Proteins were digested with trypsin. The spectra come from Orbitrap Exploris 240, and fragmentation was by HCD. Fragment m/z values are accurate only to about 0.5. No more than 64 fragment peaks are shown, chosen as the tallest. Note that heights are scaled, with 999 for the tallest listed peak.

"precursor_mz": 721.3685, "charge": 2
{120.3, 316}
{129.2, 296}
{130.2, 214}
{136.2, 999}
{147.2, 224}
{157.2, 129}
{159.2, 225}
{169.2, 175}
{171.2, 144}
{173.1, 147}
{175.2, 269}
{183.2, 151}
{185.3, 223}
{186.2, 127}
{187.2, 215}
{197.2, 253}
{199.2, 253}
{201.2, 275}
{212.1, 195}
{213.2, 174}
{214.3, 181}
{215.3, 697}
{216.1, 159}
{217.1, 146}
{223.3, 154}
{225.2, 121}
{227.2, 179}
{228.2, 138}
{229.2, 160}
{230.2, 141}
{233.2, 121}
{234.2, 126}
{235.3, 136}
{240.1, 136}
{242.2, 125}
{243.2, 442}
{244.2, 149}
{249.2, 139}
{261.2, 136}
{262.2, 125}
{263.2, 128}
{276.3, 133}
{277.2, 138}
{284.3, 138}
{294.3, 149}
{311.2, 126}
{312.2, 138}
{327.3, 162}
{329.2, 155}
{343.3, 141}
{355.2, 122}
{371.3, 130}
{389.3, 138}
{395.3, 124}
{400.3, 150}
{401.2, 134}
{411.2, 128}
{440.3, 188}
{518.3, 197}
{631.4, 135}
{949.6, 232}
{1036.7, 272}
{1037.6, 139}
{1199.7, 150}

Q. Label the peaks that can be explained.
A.
  175.2 y1 +R
  276.3 y2 +T
  389.3 y3 +I
  518.3 y4 +E
  631.4 y5 +I
  949.6 y8 +GNF
  1036.7 y9 +S
  1199.7 y10 +Y
  243.2 b2 +EL
  157.2 y1-H2O
  371.3 y3-H2O
  225.2 b2-H2O
  215.3 a2
  120.3 imm. F
  136.2 imm. Y
  1037.6 y9 M+1

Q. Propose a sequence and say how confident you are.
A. ELYSGNFIEITR
Probability correct: 99%

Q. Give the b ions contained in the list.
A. b2.

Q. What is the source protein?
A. DnaJ homolog shv (LOC552223, A0A7M7GXL7), residues 152 to 163.

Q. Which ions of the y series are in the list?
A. y1, y2, y3, y4, y5, y8, y9 and y10.

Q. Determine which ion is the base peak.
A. The ion at m/z 136.2 is imm. Y, corresponding to the immonium ion of tyrosine.